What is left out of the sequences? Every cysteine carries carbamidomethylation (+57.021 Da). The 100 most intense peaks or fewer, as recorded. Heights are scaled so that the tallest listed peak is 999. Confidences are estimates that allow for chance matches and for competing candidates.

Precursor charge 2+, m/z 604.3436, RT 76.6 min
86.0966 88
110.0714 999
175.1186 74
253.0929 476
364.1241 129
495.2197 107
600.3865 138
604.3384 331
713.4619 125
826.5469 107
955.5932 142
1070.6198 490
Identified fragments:
175.1186: y1
600.3865: y6
713.4619: y7
826.5469: y8
955.5932: y9
1070.6198: y10
253.0929: b2
495.2197: b4
364.1241: b3-H2O
604.3384: parent++
86.0966: immonium L/I
110.0714: immonium H
Best hit: HDELIAALVAR
Confidence: 99%
Lower-ranked matches: none in contention
Chemical formula: C53H90N16O16; Precursor mass error: +0.5 ppm; Backbone bonds with an ion: 6 of 10

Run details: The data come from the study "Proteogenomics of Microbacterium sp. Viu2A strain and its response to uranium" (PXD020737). Source organism: Microbacterium sp. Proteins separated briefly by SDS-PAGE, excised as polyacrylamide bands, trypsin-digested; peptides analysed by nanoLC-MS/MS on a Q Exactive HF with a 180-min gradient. Experimental condition: strain: Viu2A. For digestion, trypsin was used. The data come from Q Exactive HF.